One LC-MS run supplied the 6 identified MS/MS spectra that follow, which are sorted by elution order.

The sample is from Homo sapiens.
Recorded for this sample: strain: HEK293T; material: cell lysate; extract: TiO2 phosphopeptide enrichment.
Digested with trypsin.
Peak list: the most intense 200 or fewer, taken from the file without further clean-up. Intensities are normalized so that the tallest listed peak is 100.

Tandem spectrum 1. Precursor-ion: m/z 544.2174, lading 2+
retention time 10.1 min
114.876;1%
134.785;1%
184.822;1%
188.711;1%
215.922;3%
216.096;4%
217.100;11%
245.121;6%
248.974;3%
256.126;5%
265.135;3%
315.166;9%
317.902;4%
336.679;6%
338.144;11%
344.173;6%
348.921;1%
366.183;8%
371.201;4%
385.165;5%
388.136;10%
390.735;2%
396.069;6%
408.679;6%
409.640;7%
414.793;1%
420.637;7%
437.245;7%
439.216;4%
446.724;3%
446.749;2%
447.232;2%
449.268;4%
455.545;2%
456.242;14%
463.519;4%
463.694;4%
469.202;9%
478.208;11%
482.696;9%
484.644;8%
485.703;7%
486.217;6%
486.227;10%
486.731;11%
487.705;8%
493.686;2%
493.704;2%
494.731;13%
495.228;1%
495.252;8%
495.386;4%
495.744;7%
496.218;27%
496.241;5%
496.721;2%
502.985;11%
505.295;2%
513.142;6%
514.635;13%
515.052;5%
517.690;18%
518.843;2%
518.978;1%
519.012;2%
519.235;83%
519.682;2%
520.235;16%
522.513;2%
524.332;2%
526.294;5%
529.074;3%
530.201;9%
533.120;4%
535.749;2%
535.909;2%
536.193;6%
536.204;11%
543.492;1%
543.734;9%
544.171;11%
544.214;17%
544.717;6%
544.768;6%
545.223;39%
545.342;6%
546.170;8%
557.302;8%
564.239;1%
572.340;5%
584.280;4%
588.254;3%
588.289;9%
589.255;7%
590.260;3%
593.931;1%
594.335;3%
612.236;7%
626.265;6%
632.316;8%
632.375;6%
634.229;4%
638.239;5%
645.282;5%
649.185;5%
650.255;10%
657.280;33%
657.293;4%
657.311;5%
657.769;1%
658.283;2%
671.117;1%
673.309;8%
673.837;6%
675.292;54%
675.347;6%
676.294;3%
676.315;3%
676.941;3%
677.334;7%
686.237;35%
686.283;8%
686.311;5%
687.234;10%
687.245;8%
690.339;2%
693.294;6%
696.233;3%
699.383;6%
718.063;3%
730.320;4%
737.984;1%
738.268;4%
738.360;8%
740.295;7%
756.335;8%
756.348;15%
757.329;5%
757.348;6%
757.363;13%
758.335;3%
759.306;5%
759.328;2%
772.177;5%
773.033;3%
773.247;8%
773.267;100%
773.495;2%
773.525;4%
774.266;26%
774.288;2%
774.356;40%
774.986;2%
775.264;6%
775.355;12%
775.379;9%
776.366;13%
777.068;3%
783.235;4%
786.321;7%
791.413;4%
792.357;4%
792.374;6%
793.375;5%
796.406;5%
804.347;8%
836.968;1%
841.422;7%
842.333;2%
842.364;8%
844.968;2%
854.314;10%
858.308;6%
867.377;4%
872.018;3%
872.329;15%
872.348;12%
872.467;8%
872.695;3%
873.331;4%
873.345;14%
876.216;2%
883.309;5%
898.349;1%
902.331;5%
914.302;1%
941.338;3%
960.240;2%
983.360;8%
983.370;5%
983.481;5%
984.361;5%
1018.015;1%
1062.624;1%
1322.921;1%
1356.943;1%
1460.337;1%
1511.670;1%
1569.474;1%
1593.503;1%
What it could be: {"SQVSS[Phospho]PC[Carbamidomethyl]SR": "highly likely"}
Modified residues: phosphorylation on S5 and carbamidomethylation on C7
Molecular formula: C38H67N14O19PS
Protein: Adenine DNA glycosylase (MUTYH, Q9UIF7)
Fragment ions: b2 216.096, y2-NH3 245.121, b3 315.166, y6-H3PO4++ 338.144, b4-NH3 385.165, y4 519.235, y4 isotope 520.235, parent++ 544.214, parent++ isotope 544.717, y5-H3PO4 588.254, y6-H3PO4 675.292, y6-H3PO4 isotope 676.294, y5 686.237, y6 773.267, y6 isotope 774.266, y7-H3PO4 774.356, y7-H3PO4 isotope 775.355, y7-H2O 854.314, y7 872.329, y8-NH3 983.370

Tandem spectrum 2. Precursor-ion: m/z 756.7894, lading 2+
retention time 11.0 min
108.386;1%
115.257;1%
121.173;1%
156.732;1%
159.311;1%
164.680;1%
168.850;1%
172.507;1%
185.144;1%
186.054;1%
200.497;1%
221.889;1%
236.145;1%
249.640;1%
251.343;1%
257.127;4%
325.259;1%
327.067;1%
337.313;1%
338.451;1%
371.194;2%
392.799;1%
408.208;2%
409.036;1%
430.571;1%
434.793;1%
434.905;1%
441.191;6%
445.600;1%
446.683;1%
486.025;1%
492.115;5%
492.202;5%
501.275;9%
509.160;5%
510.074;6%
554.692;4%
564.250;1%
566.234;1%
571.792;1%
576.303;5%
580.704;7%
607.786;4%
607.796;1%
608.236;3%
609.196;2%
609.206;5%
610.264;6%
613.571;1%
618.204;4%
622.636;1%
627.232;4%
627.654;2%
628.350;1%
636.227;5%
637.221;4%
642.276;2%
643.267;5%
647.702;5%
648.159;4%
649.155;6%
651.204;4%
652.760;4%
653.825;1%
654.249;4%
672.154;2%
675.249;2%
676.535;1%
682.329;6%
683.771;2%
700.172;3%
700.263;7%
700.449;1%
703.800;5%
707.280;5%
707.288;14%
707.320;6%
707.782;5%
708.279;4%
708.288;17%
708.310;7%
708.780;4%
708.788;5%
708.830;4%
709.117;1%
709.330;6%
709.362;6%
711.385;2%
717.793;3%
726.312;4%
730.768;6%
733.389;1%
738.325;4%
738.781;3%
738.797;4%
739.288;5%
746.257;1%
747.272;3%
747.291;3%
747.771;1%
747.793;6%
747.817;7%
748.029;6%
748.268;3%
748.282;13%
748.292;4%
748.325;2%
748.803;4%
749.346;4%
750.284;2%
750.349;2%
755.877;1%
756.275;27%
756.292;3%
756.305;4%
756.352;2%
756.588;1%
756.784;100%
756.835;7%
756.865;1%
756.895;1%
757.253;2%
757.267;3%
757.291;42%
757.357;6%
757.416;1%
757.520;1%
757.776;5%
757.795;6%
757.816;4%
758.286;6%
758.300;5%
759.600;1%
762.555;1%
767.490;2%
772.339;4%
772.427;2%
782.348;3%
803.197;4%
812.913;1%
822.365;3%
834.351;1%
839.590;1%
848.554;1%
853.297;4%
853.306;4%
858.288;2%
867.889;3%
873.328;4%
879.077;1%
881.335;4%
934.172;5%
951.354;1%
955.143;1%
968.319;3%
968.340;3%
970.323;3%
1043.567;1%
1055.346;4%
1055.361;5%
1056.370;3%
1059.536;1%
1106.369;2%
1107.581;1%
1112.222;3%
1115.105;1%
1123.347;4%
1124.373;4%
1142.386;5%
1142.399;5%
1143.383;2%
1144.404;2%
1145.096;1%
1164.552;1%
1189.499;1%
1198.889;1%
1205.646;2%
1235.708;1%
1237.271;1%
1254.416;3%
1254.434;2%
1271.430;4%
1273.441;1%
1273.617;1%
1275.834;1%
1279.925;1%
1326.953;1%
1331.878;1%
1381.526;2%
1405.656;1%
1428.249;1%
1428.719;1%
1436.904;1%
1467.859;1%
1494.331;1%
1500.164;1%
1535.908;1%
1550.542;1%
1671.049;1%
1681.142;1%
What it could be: {"QIESSDY[Phospho]DSSSSK": "almost certain"}
Modified residues: phosphorylation on Y7
Molecular formula: C57H90N15O31P
Protein: Inhibitor of growth protein 4 (ING4, Q9UNL4)
Fragment ions: b3 371.194, y4 408.208, b4-NH3 441.191, y6 610.264, y11++ 636.227, b6-H2O 642.276, b6-NH3 643.267, parent-H2O++ 747.793, parent-NH3++ 748.282, y7 853.297, y8 968.319, y9 1055.361, y9 isotope 1056.370, y10-H2O 1124.373, y10 1142.386, y10 isotope 1143.383, y11-NH3 1254.416, y11 1271.430

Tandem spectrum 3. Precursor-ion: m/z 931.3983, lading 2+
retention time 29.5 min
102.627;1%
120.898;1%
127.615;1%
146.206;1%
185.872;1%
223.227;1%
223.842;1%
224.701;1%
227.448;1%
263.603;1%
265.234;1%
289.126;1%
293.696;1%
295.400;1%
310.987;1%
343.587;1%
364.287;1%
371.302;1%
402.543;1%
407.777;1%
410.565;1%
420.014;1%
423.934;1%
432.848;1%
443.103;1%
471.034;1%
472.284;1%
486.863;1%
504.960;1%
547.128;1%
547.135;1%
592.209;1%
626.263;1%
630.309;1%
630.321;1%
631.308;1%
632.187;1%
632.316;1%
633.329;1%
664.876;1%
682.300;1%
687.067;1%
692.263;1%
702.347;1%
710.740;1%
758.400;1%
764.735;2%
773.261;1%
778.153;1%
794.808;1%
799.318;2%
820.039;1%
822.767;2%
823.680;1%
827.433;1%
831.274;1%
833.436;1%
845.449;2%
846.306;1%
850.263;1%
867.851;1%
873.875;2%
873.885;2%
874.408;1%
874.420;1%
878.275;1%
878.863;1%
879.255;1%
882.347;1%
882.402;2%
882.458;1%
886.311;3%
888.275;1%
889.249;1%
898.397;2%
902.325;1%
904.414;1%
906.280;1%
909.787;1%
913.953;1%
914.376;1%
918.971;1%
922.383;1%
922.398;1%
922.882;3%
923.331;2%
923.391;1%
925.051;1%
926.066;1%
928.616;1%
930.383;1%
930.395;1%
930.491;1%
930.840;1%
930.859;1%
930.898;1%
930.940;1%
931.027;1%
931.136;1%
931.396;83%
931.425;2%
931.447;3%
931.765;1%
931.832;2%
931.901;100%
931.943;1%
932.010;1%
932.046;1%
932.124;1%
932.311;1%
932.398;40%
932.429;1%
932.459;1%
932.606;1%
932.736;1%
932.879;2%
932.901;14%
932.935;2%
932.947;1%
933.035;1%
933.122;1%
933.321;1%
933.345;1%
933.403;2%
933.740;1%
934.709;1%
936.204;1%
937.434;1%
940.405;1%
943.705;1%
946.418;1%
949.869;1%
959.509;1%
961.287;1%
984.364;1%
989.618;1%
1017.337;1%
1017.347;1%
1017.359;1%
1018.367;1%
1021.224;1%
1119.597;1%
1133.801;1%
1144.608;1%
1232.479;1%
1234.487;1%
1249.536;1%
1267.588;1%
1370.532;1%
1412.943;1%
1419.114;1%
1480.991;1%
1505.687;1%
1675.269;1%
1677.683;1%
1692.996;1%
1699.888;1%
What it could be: {"DMGY[Phospho]GNWISKPQEEK": "highly likely"}
Modified residues: phosphorylation on Y4
Molecular formula: C78H117N20O29PS
Protein: Double-stranded RNA-specific adenosine deaminase (ADAR, P55265)
Fragment ions: b4 547.128, y5 630.309, y5 isotope 631.308, y6 758.400, y7-H2O 827.433, y7 845.449, y14++ 873.885, parent-H3PO4++ 882.402, parent-H2O++ 922.383, parent-NH3++ 922.882, parent-NH3++ isotope 923.391, parent++ 931.396, b8 1017.359, b8 isotope 1018.367, y9 1144.608, b10 1232.479

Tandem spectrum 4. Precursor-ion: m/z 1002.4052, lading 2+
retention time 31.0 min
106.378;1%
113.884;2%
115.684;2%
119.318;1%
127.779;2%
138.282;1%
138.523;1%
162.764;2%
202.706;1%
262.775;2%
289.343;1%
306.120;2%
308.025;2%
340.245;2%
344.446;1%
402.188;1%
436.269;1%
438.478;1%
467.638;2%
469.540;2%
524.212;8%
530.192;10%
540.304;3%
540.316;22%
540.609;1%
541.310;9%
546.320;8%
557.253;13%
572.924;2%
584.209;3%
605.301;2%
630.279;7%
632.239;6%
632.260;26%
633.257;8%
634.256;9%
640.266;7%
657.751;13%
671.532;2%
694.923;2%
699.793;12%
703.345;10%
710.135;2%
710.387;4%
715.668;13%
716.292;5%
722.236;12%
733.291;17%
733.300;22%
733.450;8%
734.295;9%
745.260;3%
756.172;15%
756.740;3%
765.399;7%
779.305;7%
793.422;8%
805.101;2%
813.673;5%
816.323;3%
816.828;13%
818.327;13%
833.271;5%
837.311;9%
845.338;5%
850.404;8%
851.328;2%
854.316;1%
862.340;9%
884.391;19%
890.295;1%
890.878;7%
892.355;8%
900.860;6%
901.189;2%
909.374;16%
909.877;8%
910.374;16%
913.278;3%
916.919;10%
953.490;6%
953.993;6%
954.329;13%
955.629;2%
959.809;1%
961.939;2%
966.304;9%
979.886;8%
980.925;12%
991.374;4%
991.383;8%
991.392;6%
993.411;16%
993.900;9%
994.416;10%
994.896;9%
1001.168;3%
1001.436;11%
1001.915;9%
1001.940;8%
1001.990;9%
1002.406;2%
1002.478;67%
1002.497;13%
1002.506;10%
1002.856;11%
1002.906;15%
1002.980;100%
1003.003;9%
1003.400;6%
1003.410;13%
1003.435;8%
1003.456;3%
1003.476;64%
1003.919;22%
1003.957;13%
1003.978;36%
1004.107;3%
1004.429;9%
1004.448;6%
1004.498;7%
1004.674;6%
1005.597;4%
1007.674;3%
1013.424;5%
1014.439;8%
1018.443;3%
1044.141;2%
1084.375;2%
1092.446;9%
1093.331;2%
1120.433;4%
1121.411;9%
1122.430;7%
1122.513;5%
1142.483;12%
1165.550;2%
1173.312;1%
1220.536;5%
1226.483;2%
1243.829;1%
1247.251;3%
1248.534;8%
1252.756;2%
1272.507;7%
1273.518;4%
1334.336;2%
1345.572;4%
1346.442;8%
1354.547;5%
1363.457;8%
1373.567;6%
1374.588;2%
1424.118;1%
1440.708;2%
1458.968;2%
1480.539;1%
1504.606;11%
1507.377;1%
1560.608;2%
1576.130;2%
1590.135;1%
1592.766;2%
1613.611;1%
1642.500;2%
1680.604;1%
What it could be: {"DAWQMTEEEY[Phospho]TPPAGAK": "almost certain"}
Modified residues: phosphorylation on Y10
Molecular formula: C84H123N20O33PS
Protein: Proteasome adapter and scaffold protein ECM29 (ECPAS, Q5VYK3)
Fragment ions: y6 540.316, b5 632.260, b6 733.300, y14++ 816.323, b7 862.340, y8 884.391, y15-NH3++ 900.860, y15++ 909.374, y15++ isotope 909.877, y15++ 2nd isotope 910.374, b8 991.383, parent-H2O++ 993.411, parent-NH3++ 993.900, parent++ 1002.406, y9 1013.424, b9 1120.433, y10 1142.483, b10-NH3 1346.442, y12-H2O 1354.547, b10 1363.457

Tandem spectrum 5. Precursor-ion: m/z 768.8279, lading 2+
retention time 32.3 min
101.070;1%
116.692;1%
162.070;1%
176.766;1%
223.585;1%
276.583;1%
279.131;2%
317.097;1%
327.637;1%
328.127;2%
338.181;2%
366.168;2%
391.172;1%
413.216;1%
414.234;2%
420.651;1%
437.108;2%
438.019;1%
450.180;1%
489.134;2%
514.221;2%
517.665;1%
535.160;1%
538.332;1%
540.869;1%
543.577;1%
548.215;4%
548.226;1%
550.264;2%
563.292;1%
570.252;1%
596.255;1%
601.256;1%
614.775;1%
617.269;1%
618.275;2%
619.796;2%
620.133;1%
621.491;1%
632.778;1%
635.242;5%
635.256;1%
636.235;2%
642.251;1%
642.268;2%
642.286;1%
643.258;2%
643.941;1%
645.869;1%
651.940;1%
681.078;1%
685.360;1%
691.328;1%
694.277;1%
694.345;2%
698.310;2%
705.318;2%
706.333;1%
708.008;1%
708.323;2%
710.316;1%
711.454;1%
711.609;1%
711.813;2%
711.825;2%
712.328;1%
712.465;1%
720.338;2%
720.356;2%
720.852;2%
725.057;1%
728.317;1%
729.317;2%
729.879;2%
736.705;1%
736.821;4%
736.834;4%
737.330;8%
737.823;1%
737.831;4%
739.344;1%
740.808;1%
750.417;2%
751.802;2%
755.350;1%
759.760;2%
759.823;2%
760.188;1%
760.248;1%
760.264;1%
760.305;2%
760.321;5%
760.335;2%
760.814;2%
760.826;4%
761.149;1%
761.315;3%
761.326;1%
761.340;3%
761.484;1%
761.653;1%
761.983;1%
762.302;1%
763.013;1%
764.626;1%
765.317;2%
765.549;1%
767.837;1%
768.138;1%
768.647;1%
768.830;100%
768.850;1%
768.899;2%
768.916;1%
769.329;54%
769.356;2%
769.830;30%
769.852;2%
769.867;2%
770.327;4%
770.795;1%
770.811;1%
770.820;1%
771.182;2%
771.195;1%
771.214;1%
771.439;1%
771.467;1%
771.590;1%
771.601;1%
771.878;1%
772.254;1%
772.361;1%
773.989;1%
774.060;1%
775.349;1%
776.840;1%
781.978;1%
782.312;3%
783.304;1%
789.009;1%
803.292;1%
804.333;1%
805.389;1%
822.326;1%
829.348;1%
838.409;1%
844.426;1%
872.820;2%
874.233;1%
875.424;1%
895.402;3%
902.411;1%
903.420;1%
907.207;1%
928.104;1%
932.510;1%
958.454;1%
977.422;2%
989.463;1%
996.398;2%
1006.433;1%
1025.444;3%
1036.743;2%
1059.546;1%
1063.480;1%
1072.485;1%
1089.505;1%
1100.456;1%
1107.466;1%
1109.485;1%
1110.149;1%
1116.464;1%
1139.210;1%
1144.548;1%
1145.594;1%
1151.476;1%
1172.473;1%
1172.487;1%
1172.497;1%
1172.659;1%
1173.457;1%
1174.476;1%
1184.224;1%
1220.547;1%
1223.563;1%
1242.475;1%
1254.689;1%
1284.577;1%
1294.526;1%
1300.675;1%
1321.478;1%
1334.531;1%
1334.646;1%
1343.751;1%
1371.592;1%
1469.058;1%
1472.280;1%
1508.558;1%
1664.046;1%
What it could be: {"DHIM[Oxidation]EIFSTY[Phospho]GK": "highly likely"}
Modified residues: oxidation on M4 and phosphorylation on Y10
Molecular formula: C65H98N15O24PS
Protein: RNA-binding protein with serine-rich domain 1 (RNPS1, Q15287)
Fragment ions: a3 338.181, y4 548.215, y5 635.242, b5 642.251, parent-CH4SO++ 736.834, b6-H2O 737.330, b6 755.350, parent-H2O++ 759.823, parent-NH3++ 760.305, parent++ 768.830, y6 782.312, b7-CH4SO 838.409, y7 895.402, b7 902.411, y8-H2O 1006.433, b9-H2O 1072.485, y10 1284.577

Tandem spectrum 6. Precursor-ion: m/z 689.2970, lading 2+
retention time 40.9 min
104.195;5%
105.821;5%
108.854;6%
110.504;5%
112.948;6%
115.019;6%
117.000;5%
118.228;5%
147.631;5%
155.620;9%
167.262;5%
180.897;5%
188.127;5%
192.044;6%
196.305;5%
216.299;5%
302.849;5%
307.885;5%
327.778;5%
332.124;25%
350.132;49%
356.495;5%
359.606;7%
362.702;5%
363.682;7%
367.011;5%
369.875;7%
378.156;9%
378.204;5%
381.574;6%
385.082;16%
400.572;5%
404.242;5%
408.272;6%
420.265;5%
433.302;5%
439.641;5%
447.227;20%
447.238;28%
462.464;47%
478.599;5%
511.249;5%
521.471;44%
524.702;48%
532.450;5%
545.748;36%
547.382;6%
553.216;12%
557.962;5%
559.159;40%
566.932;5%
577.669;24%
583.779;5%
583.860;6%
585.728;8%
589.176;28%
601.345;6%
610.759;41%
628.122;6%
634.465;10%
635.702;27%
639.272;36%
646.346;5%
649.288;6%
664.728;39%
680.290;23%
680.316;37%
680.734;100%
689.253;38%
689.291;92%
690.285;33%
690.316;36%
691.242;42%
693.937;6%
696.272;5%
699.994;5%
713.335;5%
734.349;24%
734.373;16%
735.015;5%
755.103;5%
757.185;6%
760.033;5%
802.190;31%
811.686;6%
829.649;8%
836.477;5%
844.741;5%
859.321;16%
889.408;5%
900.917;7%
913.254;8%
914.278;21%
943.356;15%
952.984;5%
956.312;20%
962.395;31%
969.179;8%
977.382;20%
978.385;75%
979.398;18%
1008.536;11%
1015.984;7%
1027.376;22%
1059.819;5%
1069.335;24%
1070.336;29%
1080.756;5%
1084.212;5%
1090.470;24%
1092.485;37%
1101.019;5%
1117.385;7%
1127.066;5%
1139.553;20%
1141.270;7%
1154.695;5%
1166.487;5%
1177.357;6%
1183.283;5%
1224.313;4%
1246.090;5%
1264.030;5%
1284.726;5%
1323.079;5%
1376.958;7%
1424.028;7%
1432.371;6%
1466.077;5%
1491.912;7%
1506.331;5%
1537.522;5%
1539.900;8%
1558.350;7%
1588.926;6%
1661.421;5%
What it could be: {"TGELY[Phospho]TWGWGK": "highly likely"}
Modified residues: phosphorylation on Y5
Molecular formula: C62H85N14O20P
Protein: RCC1 domain-containing protein 1 (RCCD1, A6NED2)
Fragment ions: y4 447.238, y8++ 545.748, parent-H2O++ 680.290, y6 734.373, y7 977.382, y8 1090.470